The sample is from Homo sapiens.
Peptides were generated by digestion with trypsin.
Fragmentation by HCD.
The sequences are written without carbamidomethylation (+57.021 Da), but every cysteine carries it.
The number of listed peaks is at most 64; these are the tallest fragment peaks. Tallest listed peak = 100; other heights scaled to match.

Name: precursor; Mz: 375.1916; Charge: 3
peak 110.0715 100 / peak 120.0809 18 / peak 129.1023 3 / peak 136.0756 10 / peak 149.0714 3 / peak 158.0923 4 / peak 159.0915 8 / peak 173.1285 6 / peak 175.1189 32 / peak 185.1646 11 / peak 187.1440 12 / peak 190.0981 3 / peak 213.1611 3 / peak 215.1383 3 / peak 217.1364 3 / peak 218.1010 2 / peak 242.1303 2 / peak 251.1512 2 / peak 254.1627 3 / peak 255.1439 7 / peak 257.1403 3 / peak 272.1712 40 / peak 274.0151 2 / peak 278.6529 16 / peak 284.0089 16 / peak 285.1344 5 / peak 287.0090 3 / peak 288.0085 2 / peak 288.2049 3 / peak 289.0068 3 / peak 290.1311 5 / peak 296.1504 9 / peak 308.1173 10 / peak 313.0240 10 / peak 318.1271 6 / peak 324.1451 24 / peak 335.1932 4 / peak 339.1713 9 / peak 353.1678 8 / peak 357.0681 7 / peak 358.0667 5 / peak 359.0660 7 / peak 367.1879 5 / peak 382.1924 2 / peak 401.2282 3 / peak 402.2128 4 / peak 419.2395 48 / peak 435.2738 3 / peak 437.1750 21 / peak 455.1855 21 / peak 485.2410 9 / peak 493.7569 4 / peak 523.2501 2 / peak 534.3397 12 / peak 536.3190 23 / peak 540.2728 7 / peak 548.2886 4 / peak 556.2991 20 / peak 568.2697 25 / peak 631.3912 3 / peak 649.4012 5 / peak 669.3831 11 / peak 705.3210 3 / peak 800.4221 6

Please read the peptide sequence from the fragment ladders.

The 3+ precursor ion, m/z 375.1916, has neutral mass 1122.553 Da.

Here is the y series, read from the C-terminus and starting from water plus a proton (19.018):
y1 175.1189: +156.1011 = R
y2 272.1712: +97.0523 = P
y3 419.2395: +147.0683 = F
y4 556.2991: +137.0596 = H
y5 669.3831: +113.0840 = L/I
y6 800.4221: +131.0390 = M
Whole peptide (MH+) minus the last y ion: 323.14 = a gap that could be H + W

Here is the b series, read from the N-terminus and starting from a proton (1.007):
b2 324.1451: +323.1378 = a gap that could be H + W
b3 455.1855: +131.0404 = M
b4 568.2697: +113.0842 = L/I

Together the steps give [gap 323.1378]MLHFPR, with each open stretch written as its mass. Mass does not tell L from I, so L stands for either.

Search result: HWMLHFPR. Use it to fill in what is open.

HW accounts for the 323.1378 gap (calc. 323.138).
Its calculated mass is 1122.555 Da, and the precursor gives 1122.553.

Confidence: very strong, 99%
Annotated peaks:
110.0715,H immonium
419.2395,y3
272.1712,y2
175.1189,y1
568.2697,b4
324.1451,b2
455.1855,b3
437.1750,b3-H2O
556.2991,y4
120.0809,F immonium
278.6529,y4++
669.3831,y5
296.1504,a2
485.2410,y7-NH3++
353.1678,b5++
159.0915,W immonium
255.1439,y2-NH3
540.2728,a4
800.4221,y6
318.1271,int. WM
285.1344,int. HF
290.1311,int. WM-CO
402.2128,y3-NH3
493.7569,y7++
158.0923,y1-NH3
335.1932,y5++
254.1627,y2-H2O
257.1403,int. HF-CO
401.2282,y3-H2O
251.1512,int. LH
382.1924,int. MLH